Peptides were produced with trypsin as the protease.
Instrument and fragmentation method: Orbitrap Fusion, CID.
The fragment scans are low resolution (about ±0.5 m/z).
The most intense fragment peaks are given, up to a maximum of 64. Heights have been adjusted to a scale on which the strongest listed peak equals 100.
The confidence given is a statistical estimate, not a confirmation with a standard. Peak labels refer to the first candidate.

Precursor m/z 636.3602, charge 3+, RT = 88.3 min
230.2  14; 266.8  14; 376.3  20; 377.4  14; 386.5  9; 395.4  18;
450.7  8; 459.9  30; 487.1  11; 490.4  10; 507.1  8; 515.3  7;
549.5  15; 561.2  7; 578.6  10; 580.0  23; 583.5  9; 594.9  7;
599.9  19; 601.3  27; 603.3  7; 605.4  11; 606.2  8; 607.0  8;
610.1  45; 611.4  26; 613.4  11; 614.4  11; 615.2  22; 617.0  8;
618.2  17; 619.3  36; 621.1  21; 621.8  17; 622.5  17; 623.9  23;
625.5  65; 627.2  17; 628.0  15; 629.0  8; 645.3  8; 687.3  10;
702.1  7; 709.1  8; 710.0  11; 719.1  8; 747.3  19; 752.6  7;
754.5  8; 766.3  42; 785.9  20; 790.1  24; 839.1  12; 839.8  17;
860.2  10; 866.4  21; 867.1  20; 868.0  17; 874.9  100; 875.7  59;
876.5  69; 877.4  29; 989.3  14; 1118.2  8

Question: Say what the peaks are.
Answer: {"266.8": "y2^2 +K[TMT6plex]R", "395.4": "y4^2 +QE", "459.9": "y5^2 +E", "645.3": "y8^2 +QLE", "766.3": "y10^2 +LE", "490.4": "b2 +[TMT6plex]-FL", "619.3": "b3 +E", "747.3": "b4 +Q", "623.9": "b8^2", "867.1": "b10^2 +EK[TMT6plex]", "450.7": "y5-18^2", "601.3": "b3-18"}

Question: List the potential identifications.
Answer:
- [TMT6plex]-FLEQLEEQEK[TMT6plex]R - 99%

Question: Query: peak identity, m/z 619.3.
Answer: m/z 619.3 corresponds to b3, i.e. the first 3 residues (FLE), charge 1+.

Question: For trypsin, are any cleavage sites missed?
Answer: Total missed: 1 (after K10).